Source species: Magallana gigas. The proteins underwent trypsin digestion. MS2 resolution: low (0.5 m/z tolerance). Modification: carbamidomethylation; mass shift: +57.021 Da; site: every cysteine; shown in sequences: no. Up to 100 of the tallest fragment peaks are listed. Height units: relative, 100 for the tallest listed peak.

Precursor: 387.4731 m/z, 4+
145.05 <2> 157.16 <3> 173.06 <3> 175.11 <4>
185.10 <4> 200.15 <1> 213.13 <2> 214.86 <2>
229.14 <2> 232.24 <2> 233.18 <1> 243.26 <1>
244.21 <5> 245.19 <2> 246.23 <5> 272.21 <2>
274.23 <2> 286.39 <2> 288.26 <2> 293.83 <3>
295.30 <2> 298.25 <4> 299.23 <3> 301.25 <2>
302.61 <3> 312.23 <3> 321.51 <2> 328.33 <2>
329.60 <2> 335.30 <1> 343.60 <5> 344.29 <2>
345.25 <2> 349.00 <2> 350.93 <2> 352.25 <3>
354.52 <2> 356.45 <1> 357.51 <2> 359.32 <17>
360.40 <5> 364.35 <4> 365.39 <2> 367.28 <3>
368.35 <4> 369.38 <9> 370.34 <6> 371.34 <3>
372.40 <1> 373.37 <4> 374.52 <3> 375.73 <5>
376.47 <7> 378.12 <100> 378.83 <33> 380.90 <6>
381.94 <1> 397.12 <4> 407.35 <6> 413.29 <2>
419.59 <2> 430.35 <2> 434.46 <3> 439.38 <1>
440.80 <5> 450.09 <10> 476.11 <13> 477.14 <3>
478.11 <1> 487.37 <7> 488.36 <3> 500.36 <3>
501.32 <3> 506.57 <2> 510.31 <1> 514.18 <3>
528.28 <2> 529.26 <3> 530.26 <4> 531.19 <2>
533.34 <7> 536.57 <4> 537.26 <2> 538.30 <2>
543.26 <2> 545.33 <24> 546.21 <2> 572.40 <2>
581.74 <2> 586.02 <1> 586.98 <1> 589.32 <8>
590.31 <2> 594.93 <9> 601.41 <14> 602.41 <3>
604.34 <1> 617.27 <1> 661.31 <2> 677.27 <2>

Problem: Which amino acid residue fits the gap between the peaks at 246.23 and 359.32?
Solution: The interval measures 113.09 and matches leucine or isoleucine (L/I), residue mass 113.08.

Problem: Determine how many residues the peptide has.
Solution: 14 residues.

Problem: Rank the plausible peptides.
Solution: KAQGPDLHQNVIVK
Assignment confidence: high

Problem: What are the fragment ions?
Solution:
b10²⁺ 545.33
y3 359.32
y11-H2O²⁺ 601.41
y8²⁺ 476.11
y12³⁺ 450.09
b11²⁺ 594.93
y3 iso1 360.40
y2 246.23